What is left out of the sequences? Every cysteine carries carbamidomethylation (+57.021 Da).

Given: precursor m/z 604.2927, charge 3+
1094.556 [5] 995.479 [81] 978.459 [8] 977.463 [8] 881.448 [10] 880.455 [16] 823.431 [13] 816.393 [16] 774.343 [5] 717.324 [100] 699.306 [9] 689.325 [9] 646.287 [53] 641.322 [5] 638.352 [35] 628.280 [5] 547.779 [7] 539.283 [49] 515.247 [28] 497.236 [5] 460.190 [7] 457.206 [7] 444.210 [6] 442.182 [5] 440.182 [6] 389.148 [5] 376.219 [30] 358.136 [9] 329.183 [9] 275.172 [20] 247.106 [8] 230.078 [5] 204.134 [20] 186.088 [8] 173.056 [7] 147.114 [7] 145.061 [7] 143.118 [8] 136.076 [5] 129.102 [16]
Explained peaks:
- 147.114: y1 +K
- 204.134: y2 +G
- 275.172: y3 +A
- 376.219: y4 +T
- 539.283: y5 +Y
- 638.352: y6 +V
- 823.431: y8 +GQ
- 880.455: y9 +G
- 995.479: y10 +D
- 1094.556: y11 +V
- 547.779: y11²⁺
- 329.183: b3 +KEA
- 444.210: b4 +D
- 515.247: b5 +A
- 646.287: b6 +M
- 717.324: b7 +A
- 816.393: b8 +V
- 129.102: y1-H2O
- 977.463: y10-H2O
- 978.459: y10-NH3
- 497.236: b5-H2O
- 628.280: b6-H2O
- 457.206: b9-H2O²⁺
- 689.325: a7
- 145.061: internal DG-CO
- 173.056: internal DG
- 186.088: internal GQ
- 230.078: internal DGG
- 358.136: internal DGGQ
- 389.148: internal ADAM
- 136.076: imm Y
Possible peptides:
  KEADAMAVDGGQVYTAGK, very strong, 99%
Mods: none
Chemical formula: C76H123N21O28S
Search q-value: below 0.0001
Order not fixed by the main ion series: K1-A3, G11-Q12

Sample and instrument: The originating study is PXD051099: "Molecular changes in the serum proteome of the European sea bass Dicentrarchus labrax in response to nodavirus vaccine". The material is from Dicentrarchus labrax. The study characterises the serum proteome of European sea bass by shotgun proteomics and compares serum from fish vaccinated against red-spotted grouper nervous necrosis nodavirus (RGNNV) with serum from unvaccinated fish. Serum proteins run briefly into SDS-PAGE, excised as a single band, trypsin digested; peptides separated by reverse-phase nanoLC (Vanquish Neo) and analysed label-free on an Orbitrap Exploris 480. Sample details: material: blood serum. Protein digestion was performed with trypsin. Instrument: Orbitrap Exploris 480.